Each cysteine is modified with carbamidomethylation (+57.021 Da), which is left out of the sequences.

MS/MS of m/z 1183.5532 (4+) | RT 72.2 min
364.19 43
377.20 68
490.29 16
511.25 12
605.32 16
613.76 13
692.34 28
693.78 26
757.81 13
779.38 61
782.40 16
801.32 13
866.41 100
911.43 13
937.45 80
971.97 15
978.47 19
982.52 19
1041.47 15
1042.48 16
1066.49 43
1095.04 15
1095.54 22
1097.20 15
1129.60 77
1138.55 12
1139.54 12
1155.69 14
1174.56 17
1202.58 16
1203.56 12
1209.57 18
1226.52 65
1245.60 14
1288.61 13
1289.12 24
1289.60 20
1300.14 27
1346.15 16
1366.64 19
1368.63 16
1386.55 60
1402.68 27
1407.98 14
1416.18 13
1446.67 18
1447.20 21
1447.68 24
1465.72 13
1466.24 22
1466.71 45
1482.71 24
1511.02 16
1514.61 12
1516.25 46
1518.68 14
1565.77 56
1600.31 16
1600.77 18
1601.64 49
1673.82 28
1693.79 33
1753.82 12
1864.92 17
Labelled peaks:
y3 377.20
y4 490.29
y5 605.32
y6 692.34
y7 779.38
y8 866.41
y9 937.45
y10 1066.49
y11 1226.52
y11 2+ 613.76
y12 1386.55
y12 2+ 693.78
y13 1514.61
y13 2+ 757.81
y14 1601.64
y14 2+ 801.32
y21 2+ 1203.56
y38 3+ 1511.02
b3 364.19
b4 511.25
b8 1041.47
b16 2+ 978.47
b17 2+ 1042.48
b21 2+ 1289.12
b24 2+ 1466.71
b25 2+ 1516.25
b26 2+ 1565.77
b10-H2O 1209.57
b27-H2O 2+ 1600.31
b27-NH3 2+ 1600.77
Matches: {"TVYFSEQWVSSLNEREQELHNLLEVVSQCCEASSSDITEK": "99%"}
PTMs: only the fixed ones | Calculated monoisotopic mass: 4730.1752 Da | Error: +1.8 ppm | Bond coverage: 22 of 39 | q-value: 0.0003 | Protein's organism: Homo sapiens | Measured neutral mass: 4730.184 Da

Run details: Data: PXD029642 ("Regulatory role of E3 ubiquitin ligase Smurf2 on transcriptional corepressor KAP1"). In terms of species, the sample is from Homo sapiens. Conditions of this sample: strain: HEK293T; material: cells; genotype: FLAG-KAP1 overexpression. Protease: trypsin. Acquisition details: instrument Q Exactive, fragmentation HCD.